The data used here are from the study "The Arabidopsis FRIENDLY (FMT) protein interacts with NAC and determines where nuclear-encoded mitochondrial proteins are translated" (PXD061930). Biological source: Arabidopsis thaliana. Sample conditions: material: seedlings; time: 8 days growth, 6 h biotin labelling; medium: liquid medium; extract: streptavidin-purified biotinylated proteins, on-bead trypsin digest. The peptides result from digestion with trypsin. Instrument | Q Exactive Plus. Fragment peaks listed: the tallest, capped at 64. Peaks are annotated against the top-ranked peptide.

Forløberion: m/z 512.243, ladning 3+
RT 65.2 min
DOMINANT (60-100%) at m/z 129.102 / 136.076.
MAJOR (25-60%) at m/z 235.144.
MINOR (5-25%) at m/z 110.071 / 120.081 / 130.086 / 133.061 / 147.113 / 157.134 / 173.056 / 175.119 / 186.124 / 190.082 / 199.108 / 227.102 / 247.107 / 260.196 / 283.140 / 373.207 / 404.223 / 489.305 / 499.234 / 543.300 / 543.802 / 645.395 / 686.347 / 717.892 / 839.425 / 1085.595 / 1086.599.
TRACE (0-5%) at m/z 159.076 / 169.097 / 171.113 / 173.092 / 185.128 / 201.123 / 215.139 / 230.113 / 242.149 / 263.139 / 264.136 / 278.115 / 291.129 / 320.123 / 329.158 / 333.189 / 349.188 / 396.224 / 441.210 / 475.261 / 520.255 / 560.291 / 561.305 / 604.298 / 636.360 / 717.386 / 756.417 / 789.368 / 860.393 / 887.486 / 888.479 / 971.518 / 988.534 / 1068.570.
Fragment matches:
y1 +K	147.113
y3 +PE	373.207
y7	789.368
y8 +A	860.393
y9(2+) +H	499.234
y1-H2O	129.102
y1-NH3	130.086
b4-H2O	520.255
b5-H2O(2+)	329.158
a2	264.136
immonium H	110.071
immonium F	120.081
immonium Y	136.076
Interpretation: QYFVHADDSVPEK
Confidence: 0.90
PTMs: none | Share of listed intensity explained: 43% | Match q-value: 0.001 | Source protein: ATP-dependent 6-phosphofructokinase 7 (PFK7, Q9C5J7) | Protein's organism: Arabidopsis thaliana | Neutral mass: 1533.707 Da | Order not shown by the fragments: Q1-V4, D7-V10, P11-E12